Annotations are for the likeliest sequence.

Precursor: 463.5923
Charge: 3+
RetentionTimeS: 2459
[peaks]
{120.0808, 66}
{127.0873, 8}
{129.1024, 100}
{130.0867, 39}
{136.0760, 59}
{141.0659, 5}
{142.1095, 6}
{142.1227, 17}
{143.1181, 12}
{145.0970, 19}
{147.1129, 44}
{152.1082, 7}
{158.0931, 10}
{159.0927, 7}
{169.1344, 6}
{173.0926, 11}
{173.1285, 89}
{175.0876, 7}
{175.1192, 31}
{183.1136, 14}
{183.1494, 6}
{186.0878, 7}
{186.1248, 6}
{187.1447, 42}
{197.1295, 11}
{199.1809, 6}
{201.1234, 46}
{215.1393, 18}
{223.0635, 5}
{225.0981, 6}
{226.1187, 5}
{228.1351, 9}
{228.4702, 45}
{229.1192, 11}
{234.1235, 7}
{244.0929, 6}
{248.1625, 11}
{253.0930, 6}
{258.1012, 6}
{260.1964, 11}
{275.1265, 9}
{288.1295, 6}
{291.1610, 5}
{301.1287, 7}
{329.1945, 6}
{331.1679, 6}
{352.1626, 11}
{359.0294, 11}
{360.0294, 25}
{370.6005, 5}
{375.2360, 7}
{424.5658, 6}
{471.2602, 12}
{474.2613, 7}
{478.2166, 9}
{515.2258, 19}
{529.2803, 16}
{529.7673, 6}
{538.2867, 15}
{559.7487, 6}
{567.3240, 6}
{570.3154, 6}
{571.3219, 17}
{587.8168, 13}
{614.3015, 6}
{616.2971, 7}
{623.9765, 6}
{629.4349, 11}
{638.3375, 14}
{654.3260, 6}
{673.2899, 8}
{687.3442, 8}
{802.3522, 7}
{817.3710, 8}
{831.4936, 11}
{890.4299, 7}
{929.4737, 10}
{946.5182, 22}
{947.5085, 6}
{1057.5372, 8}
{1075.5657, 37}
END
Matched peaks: y1 = 147.11, y2 = 260.20, y3²⁺ = 187.14, y5 = 629.43, y7 = 831.49, y8 = 946.52, y9 = 1075.57, y9²⁺ = 538.29, y10²⁺ = 587.82, y11²⁺ = 638.34, b2 = 215.14, y1-H2O = 129.10, y1-NH3 = 130.09, y9-H2O = 1057.54, y9-H2O²⁺ = 529.28, y9-NH3²⁺ = 529.77, b2-H2O = 197.13
Candidate: ITVEDSDKQLLK
Match confidence: 0.99
Mods: none; Mass error: -0.6 ppm; Matched intensity: 33%; Backbone bonds with an ion: 9 of 11; Source protein: Mitochondrial disaggregase (CLPB, Q9H078); Neutral mass: 1387.755 Da

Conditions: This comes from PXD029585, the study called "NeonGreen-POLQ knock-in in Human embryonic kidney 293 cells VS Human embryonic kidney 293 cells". The sample derives from Homo sapiens. Conditions of this sample: strain: HEK-293T; material: nuclear extract; extract: mNeonGreen-Trap immunoprecipitation. Digestion protease: trypsin. Spectra were acquired by HCD fragmentation; the instrument was Orbitrap Exploris 480.